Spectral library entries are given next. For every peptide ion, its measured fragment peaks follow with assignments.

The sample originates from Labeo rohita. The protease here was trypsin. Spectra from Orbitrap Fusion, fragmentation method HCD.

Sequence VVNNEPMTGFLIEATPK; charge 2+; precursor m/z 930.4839
120.080 : 117 immonium F / 122.241 : 34 /
129.101 : 122 y1-H2O / 130.086 : 66 y1-NH3 /
135.479 : 39 / 136.074 : 146 /
144.960 : 37 / 147.111 : 49 y1 /
159.091 : 92 / 171.148 : 199 a2 /
173.127 : 41 / 173.474 : 984 /
173.832 : 44 / 175.119 : 65 /
185.162 : 44 / 199.142 : 46 b2 /
201.122 : 82 / 203.100 : 58 /
214.116 : 53 / 229.092 : 248 /
229.114 : 50 / 230.076 : 62 /
235.116 : 45 / 240.131 : 50 /
242.112 : 105 / 244.164 : 149 y2 /
253.094 : 72 / 253.128 : 110 /
313.186 : 132 b3 / 341.106 : 120 /
345.209 : 98 y3 / 358.133 : 272 internal NNE /
373.191 : 52 / 382.206 : 63 /
440.169 : 59 / 457.201 : 126 internal VNNE /
462.159 : 61 / 487.984 : 54 /
511.248 : 88 / 539.244 : 63 b5-NH3 /
545.288 : 104 y5 / 556.268 : 234 b5 /
559.339 : 53 / 586.317 : 57 /
619.346 : 58 / 652.845 : 80 y12++ /
658.365 : 73 y6 / 714.354 : 63 /
771.461 : 62 y7 / 892.392 : 51 /
975.543 : 133 y9 / 1028.512 : 64 /
1043.505 : 88 / 1046.432 : 72 /
1061.522 : 120 / 1076.590 : 137 y10 /
1077.567 : 68 / 1134.632 : 58 /
1207.636 : 93 y11 / 1274.538 : 100 /
1286.671 : 74 y12-H2O / 1304.677 : 999 y12 /
1548.758 : 61 / 1775.786 : 60
ID confidence: secure, 99%

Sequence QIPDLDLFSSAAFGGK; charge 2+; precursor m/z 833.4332
104.664 : 45 / 129.101 : 53 y1-H2O /
146.645 : 133 / 146.665 : 544 /
146.675 : 99 / 170.287 : 59 /
173.463 : 357 / 173.483 : 255 /
204.131 : 61 y2 / 213.085 : 643 internal PD /
221.736 : 62 / 227.173 : 63 /
227.201 : 64 / 261.153 : 206 y3 /
264.026 : 65 / 298.173 : 118 /
326.168 : 104 internal IPD / 354.474 : 73 /
408.223 : 115 y4 / 437.199 : 88 b4-NH3 /
441.195 : 999 internal PDLD / 479.254 : 120 y5 /
487.518 : 69 / 550.288 : 84 y6 /
554.278 : 232 internal PDLDL / 637.326 : 112 y7 /
665.311 : 133 b6-NH3 / 712.850 : 457 y14++ /
724.357 : 417 y8 / 871.423 : 685 y9 /
984.504 : 393 y10 / 1099.531 : 469 y11 /
1213.633 : 89 / 1327.651 : 110 y13
ID confidence: probable, 90%

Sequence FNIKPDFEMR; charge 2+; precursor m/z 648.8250
101.070 : 45 / 102.054 : 47 immonium E /
110.070 : 75 / 120.080 : 307 immonium F /
129.101 : 422 / 136.074 : 205 /
143.117 : 98 / 147.111 : 102 /
155.081 : 45 / 155.117 : 44 /
157.132 : 47 / 159.090 : 46 /
173.127 : 130 / 173.471 : 522 /
173.488 : 54 / 175.118 : 124 y1 /
183.111 : 52 / 187.143 : 53 /
200.138 : 65 / 201.121 : 136 /
215.138 : 53 / 216.097 : 63 /
217.096 : 70 / 240.131 : 80 /
242.112 : 52 / 242.184 : 124 /
245.089 : 63 b2-NH3 / 257.159 : 46 /
258.144 : 98 / 262.116 : 651 b2 /
266.147 : 96 / 275.169 : 75 /
284.158 : 166 / 286.144 : 47 /
306.157 : 132 y2 / 355.192 : 46 /
375.198 : 63 b3 / 397.676 : 46 y6++ /
461.722 : 97 y7++ / 504.217 : 74 /
532.306 : 92 / 556.289 : 59 /
582.265 : 178 y4 / 627.262 : 74 /
627.762 : 81 / 660.361 : 46 /
688.339 : 61 / 738.901 : 77 /
739.415 : 61 / 773.440 : 127 /
778.919 : 45 / 787.432 : 683 /
794.343 : 999 y6 / 886.536 : 54 /
914.496 : 76 / 916.986 : 53 /
922.439 : 239 y7 / 947.480 : 78 /
957.560 : 145 / 984.580 : 129 /
1027.573 : 48 / 1035.520 : 59 y8 /
1070.647 : 44 / 1299.677 : 77
ID confidence: secure, 99%